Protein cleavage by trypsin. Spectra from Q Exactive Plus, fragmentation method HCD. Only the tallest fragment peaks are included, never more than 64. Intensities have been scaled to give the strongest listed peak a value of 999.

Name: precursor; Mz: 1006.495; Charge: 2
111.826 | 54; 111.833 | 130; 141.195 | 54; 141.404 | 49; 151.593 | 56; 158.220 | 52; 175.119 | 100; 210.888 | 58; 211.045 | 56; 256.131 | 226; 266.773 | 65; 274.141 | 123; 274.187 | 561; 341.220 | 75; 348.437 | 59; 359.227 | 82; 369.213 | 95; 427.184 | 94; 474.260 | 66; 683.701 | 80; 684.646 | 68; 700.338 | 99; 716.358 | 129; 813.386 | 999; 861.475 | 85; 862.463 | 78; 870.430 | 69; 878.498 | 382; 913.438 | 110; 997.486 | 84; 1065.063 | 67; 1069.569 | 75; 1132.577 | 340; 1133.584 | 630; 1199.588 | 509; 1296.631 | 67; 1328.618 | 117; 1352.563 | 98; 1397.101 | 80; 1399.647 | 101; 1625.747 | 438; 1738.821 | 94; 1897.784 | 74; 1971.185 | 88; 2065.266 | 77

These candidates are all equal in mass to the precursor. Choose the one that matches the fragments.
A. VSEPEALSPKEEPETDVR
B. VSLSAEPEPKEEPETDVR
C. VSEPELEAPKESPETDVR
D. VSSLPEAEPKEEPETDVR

Choice D, VSSLPEAEPKEEPETDVR.

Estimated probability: 0.99
Fragment matches: 813.386: b_8, 274.187: y_2, 1199.588: y_10, 1625.747: y_14, 256.131: b_3-H2O, 716.358: y_6, 274.141: b_3, 1328.618: y_11, 913.438: y_16^2, 1399.647: y_12, 175.119: y_1, 700.338: y_12^2, 369.213: b_4-H2O, 1738.821: b_16, 427.184: PEAE internal, 997.486: p-H2O^2, 1296.631: b_12